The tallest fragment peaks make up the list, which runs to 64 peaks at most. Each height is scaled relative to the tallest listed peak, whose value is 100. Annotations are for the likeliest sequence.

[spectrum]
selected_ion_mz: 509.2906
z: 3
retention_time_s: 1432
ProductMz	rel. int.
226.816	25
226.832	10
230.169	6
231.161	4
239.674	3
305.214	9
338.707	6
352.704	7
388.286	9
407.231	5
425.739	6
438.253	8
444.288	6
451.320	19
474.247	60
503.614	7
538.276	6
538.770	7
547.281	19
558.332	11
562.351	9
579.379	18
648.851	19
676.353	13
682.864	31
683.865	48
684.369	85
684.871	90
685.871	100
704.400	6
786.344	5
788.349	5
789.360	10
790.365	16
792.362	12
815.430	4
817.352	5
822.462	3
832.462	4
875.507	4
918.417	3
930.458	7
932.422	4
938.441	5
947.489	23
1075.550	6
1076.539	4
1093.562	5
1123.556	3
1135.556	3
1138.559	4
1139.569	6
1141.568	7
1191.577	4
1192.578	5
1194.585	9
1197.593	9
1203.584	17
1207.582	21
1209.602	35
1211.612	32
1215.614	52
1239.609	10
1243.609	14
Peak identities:
* 451.320 = y1+ +K[TMTpro]
* 579.379 = y2+ +Q
* 822.462 = y4+ +QD
* 231.161 = b1++ +[TMTpro]-R
* 704.400 = b3+ +NE
* 352.704 = b3++
* 832.462 = b4+ +Q
* 947.489 = b5+ +D
* 474.247 = b5++
* 1075.550 = b6+ +Q
* 538.276 = b6++
* 562.351 = y2-NH3+
* 558.332 = b2-NH3+
* 815.430 = b4-NH3+
* 930.458 = b5-NH3+
* 503.614 = p-NH3+++
* 305.214 = intact tag
Match: [TMTpro]-RNEQDQK[TMTpro] (0.99)
Chemical formula: C51[13C]14H110N16[15N]4O21 | Monoisotopic mass: 1524.8505 Da | Precursor mass error: -0.4 ppm | Matched intensity: 20% | Bonds covered: 5 of 6 | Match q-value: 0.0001 | Neutral mass: 1524.850 Da | Order not fixed by the main ion series: N2-E3

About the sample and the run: Enzyme used for proteolysis: trypsin. For these measurements the instrument was Orbitrap Fusion Lumos.